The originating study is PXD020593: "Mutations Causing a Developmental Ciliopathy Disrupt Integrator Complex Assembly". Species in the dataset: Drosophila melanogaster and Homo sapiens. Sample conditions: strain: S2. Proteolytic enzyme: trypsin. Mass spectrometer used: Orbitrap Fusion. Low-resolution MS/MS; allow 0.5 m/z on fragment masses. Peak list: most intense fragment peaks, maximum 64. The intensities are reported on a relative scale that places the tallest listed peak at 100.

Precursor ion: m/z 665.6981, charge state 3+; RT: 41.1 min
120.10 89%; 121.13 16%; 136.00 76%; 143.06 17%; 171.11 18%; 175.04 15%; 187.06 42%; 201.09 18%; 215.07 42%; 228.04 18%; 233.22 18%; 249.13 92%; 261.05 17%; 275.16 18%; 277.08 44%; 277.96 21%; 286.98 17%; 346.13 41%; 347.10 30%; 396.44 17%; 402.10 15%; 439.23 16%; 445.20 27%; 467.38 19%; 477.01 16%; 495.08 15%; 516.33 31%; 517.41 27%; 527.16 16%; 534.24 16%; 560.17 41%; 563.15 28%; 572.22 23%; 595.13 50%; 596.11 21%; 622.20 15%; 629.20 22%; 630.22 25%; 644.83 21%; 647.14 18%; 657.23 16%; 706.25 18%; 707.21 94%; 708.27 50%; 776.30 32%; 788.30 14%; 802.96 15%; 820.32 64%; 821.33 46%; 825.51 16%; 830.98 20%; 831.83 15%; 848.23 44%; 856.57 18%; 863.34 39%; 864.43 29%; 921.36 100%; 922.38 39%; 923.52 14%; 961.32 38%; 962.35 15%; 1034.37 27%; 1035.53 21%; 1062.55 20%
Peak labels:
y3 +AGK 275.16
y4 +A 346.13
y5 +V 445.20
y6 +D 560.17
y7 +F 707.21
y8 +I 820.32
y9 +T 921.36
y10 +I 1034.37
b2 +YI 277.08
b6 563.15
b9 +IDG 848.23
b10 +I 961.32
b13(2+) +ITI 644.83
b15(2+) +FD 776.30
b16(2+) +V 825.51
a2 249.13
immonium F 120.10
immonium Y 136.00
y7 M+1 708.27
y9 M+1 922.38
b10 M+1 962.35
y10 M+1 1035.53
Top hit: YIASGAIDGIITIFDVAAGK 0.99
Calculated mass: 1994.0724 Da
Matched intensity: 53%
Bonds covered: 11 of 19
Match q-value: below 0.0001